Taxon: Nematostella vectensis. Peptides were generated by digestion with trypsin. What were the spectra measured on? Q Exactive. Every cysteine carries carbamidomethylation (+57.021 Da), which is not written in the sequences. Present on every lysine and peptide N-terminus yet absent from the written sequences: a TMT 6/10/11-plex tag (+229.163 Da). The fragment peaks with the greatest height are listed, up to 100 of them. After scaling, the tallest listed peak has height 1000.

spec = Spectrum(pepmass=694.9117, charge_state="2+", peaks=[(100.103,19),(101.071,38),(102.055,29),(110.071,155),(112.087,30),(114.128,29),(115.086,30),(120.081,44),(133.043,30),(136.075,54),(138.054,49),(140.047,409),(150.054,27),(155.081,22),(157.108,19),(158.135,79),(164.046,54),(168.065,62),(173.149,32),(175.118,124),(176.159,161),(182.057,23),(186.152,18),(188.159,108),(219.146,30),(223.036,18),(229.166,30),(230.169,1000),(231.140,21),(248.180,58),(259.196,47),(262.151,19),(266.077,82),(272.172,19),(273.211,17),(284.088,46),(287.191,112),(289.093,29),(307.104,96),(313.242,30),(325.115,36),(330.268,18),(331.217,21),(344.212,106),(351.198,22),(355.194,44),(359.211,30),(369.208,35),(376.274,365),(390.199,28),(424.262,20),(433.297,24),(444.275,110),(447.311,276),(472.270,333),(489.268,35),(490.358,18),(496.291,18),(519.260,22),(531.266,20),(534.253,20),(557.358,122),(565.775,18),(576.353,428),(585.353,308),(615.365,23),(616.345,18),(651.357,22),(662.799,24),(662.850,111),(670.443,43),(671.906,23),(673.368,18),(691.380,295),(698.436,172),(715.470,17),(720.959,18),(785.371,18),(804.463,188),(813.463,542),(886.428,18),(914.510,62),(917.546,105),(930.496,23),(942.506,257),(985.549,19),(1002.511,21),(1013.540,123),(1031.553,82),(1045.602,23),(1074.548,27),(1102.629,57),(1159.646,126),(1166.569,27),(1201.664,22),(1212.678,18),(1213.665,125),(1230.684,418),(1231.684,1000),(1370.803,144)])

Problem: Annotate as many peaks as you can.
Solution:
ion	m/z
y1	376.274
y2	447.311
y3	576.353
y4	691.380
y5	804.463
y6	917.546
y7	1045.602
y8	1102.629
b1	287.191
b2	344.212
b3	472.270
b4	585.353
b5	698.436
b6	813.463
b7	942.506
b8	1013.540
y4-H2O	673.368
a1	259.196
a3	444.275
a4	557.358
a5	670.443
a7	914.510
a8	985.549
Imm-Q	101.071
Imm-E	102.055
intact tag	230.169

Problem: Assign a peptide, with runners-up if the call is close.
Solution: GGQLIDEAK - confident, 99%

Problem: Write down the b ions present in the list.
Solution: b1, b2, b3, b4, b5, b6, b7 and b8.